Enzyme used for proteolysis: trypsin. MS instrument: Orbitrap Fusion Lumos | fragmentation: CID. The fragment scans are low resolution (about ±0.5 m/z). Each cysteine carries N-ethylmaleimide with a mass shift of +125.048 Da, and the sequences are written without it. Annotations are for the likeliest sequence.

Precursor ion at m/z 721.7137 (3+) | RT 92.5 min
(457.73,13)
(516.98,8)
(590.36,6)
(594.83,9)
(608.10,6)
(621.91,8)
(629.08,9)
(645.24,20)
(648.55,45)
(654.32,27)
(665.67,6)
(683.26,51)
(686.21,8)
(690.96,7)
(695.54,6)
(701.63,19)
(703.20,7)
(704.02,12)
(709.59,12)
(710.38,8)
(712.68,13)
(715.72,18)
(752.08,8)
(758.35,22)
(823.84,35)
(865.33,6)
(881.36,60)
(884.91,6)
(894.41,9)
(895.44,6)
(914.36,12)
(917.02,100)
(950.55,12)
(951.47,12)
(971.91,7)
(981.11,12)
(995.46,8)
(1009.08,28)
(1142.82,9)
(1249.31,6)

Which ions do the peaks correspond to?
y8: 914.36
y8²⁺: 457.73
y10²⁺ +HH: 594.83
y11²⁺ +T: 645.24
y12²⁺ +I: 701.63
y13²⁺ +L: 758.35
y14²⁺ +M: 823.84
y15²⁺ +D: 881.36
y16²⁺ +A: 917.02
y17²⁺ +Q: 981.11
y17³⁺: 654.32
y18³⁺ +S: 683.26
b5: 516.98
b11: 1249.31
b18²⁺: 1009.08
y6-H2O: 686.21
y17-H2O²⁺: 971.91
precursor-H2O³⁺: 715.72

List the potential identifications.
{"DSQADMLITHHPLIFSPLK": "very strong"}

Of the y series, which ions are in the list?
y8, y10, y11, y12, y13, y14, y15, y16, y17 and y18.

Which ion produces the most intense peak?
At m/z 917.02: y16²⁺, corresponding to the last 16 residues (ADMLITHHPLIFSPLK), charge 2+.